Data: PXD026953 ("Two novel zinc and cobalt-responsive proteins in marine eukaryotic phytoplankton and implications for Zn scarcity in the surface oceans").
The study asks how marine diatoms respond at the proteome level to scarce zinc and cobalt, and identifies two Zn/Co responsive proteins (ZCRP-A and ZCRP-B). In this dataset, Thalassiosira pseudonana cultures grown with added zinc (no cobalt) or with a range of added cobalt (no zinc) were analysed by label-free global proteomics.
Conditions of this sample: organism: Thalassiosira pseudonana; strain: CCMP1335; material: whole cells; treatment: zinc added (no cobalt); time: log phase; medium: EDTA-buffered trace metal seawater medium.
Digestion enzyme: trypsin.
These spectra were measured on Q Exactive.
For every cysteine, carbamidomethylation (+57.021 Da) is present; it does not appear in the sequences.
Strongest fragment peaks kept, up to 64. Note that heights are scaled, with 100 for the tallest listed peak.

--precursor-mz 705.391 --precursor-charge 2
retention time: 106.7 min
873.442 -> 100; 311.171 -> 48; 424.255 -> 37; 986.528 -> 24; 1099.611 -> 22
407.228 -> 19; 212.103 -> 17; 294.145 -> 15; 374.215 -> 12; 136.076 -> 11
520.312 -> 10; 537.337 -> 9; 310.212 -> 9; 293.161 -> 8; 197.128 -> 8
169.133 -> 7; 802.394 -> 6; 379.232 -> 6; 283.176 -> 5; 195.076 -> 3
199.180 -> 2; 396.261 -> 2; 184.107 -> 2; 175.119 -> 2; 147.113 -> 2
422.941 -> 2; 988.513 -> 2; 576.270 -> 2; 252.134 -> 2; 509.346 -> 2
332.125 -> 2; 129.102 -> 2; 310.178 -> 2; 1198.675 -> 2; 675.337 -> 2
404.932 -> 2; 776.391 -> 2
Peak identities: 136.076 is imm. Y, 175.119 is y1, 184.107 is a2, 195.076 is b2-NH3, 212.103 is b2, 283.176 is a3, 293.161 is b3-H2O, 294.145 is b3-NH3, 311.171 is b3, 396.261 is a4, 407.228 is b4-NH3, 424.255 is b4, 509.346 is a5, 520.312 is b5-NH3, 537.337 is b5, 873.442 is y7, 986.528 is y8, 1099.611 is y9, 1198.675 is y10
Peptide matches:
  PNVLLLHYADVR [0.60]
Measured neutral mass: 1408.767 Da